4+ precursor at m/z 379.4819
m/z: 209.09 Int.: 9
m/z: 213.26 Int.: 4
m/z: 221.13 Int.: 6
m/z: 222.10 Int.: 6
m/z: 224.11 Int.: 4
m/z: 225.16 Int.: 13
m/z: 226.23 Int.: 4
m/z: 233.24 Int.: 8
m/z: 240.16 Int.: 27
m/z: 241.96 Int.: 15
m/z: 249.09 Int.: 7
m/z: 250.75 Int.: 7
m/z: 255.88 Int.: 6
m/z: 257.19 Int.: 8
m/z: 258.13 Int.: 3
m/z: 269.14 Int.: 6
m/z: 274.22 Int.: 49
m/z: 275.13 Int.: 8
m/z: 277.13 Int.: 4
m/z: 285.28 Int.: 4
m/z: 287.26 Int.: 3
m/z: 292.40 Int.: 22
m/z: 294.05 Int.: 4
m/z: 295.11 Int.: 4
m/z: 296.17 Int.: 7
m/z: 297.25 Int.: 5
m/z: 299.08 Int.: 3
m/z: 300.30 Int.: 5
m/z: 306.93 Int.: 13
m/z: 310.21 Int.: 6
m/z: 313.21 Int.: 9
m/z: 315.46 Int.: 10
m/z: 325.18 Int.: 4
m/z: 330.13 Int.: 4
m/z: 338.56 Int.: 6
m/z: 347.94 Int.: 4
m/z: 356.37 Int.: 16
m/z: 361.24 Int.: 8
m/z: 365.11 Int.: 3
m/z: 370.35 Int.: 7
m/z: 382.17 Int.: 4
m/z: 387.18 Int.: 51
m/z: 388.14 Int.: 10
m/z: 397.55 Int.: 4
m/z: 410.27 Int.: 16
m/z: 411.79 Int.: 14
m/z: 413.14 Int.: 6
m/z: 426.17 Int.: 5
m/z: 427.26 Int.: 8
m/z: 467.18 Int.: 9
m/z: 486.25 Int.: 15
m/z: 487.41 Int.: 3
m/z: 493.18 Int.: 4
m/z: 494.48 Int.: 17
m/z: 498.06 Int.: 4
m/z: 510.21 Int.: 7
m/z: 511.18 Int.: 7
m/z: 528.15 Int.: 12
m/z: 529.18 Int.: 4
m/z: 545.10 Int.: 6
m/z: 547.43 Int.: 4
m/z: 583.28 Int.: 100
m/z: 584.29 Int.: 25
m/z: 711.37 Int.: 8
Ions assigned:
274.22 y2 +VR
387.18 y3 +L
486.25 y4 +V
583.28 y5 +P
292.40 y5^2
711.37 y6 +K
356.37 y6^2
494.48 y8^2 +FE
241.96 b2 +KL
313.21 b3 +A
427.26 b4 +N
528.15 b5 +T
467.18 b8^2 +FEK
411.79 y7-18^2
225.16 b2-17
388.14 y3 isotope
487.41 y4 isotope
529.18 b5 isotope
584.29 y5 isotope
First choice: KLANTFEKPVLVR (almost certain)
Modified residues: none
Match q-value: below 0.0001
Protein: Oligopeptide transport ATP-binding protein OppD (oppD, P24136)
Species: Bacillus subtilis
Residues the ladder does not order: K1-L2, F6-E7, V12-R13

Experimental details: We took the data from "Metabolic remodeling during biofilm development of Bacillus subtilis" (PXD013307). The sample was sourced from Bacillus subtilis subsp. subtilis NCIB 3610 = ATCC 6051 = DSM 10. Conditions of this sample: strain: NCIB 3610; material: pellicle biofilm cells; time: 32 h. Digested with trypsin. These are HCD spectra. The fragment scans are low resolution (about ±0.5 m/z).